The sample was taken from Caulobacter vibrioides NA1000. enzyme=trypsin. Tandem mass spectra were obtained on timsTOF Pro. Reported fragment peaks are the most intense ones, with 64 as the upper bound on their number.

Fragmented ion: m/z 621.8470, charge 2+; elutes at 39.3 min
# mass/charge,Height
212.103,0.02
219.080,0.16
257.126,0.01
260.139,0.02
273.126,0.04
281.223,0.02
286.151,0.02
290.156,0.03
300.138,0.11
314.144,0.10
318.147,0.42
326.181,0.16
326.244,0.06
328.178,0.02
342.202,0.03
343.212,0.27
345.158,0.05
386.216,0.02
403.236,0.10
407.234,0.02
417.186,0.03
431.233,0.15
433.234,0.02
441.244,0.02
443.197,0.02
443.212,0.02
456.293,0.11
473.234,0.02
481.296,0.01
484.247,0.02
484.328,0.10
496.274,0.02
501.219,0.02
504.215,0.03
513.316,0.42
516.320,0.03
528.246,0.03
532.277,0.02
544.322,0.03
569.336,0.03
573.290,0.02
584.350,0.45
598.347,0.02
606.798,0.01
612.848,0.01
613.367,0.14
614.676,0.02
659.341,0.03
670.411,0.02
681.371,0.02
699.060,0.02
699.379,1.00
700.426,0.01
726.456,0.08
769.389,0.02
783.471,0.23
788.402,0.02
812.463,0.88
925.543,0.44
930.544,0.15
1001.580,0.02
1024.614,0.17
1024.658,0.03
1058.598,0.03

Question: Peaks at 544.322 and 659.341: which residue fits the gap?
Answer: Observed difference: 115.019. Matching residue: aspartate (D). Residue mass: 115.027.

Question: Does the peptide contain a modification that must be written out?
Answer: Modifications to report: none.

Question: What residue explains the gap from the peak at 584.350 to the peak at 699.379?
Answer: That is a gap of 115.029, so it matches aspartate (D) (residue mass 115.027).

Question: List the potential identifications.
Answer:
  SMVLLDAGLPAR 0.99

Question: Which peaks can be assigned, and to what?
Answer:
343.21 → y3
456.29 → y4
513.32 → y5
584.35 → y6
699.38 → y7
812.46 → y8
925.54 → y9
1024.61 → y10
219.08 → b2
318.15 → b3
431.23 → b4
544.32 → b5
659.34 → b6
326.18 → y3-NH3
681.37 → y7-H2O
300.14 → b3-H2O
769.39 → b8-H2O
290.16 → a3
403.24 → a4
516.32 → a5
612.85 → p-H2O++
326.24 → VLL internal
342.20 → LLD internal
Probably co-isolated: GGAGAFGLEPLVR, charge 2, m/z 622.34; its peaks: b5 314.14, y4 484.33, y5 613.37, y7 783.47, y8 930.54, y9 1001.58, y10 1058.60